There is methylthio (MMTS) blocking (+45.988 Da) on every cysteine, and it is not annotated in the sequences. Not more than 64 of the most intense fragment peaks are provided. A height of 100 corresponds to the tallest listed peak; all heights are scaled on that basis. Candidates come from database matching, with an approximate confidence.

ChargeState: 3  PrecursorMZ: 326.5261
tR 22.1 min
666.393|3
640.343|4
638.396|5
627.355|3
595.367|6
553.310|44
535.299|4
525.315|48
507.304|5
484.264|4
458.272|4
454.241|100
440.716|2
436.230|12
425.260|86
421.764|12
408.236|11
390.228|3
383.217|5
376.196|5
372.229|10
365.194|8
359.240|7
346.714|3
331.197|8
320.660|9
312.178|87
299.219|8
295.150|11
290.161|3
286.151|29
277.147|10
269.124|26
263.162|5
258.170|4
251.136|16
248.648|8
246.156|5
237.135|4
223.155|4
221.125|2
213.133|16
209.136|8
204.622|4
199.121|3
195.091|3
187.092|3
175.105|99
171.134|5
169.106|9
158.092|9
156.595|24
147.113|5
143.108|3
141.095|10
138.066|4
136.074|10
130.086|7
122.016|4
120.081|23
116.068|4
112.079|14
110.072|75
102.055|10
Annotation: 312.18 (y2), 156.60 (y2(2+)), 425.26 (y3), 213.13 (y3(2+)), 595.37 (y5), 454.24 (b4), 553.31 (b5), 666.39 (b6), 158.09 (y1-NH3), 295.15 (y2-NH3), 408.24 (y3-NH3), 204.62 (y3-NH3(2+)), 507.30 (y4-NH3), 365.19 (b3-H2O), 436.23 (b4-H2O), 535.30 (b5-H2O), 525.32 (a5), 638.40 (a6), 286.15 (int ER), 102.06 (imm E), 110.07 (imm H)
Putative peptide: PERAVLHR
Certainty: moderate
Alternatives: EPRAVLHR - very low
Measured neutral mass: 976.556 Da

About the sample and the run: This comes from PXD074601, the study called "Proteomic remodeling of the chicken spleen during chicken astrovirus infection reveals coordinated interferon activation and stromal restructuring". Taxon: Gallus gallus. Sample conditions: strain: specific-pathogen-free White Leghorn; material: spleen; time: 4 days post-infection. Protein digestion was performed with trypsin. Acquired on Q Exactive.